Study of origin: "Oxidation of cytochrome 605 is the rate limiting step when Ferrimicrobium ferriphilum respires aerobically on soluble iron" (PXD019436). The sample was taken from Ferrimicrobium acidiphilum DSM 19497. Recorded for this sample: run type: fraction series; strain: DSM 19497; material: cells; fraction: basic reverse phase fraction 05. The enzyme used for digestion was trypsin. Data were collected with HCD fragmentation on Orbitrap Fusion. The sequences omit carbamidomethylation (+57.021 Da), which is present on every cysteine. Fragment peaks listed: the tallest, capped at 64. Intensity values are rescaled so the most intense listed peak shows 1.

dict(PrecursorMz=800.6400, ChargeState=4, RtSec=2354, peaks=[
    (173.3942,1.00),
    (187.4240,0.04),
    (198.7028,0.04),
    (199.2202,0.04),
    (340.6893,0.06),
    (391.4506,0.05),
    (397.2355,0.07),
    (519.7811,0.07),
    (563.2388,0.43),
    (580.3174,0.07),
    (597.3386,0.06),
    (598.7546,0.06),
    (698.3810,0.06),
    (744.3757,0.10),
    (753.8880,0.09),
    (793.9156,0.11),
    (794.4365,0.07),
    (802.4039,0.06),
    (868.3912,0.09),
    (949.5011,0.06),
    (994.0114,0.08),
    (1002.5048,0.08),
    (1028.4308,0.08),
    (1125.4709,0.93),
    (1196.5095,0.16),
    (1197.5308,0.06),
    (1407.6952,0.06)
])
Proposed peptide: QAGINITLSSASFNTVITNAAPCTSSQASCK (confidence 0.60)
Precursor neutral mass: 3198.531 Da
Annotation: 563.2388 [y10^2] | 580.3174 [b6-17] | 597.3386 [b6] | 598.7546 [y11^2] | 698.3810 [b7] | 794.4365 [b8-17] | 868.3912 [y8] | 1028.4308 [y9] | 1125.4709 [y10] | 1196.5095 [y11]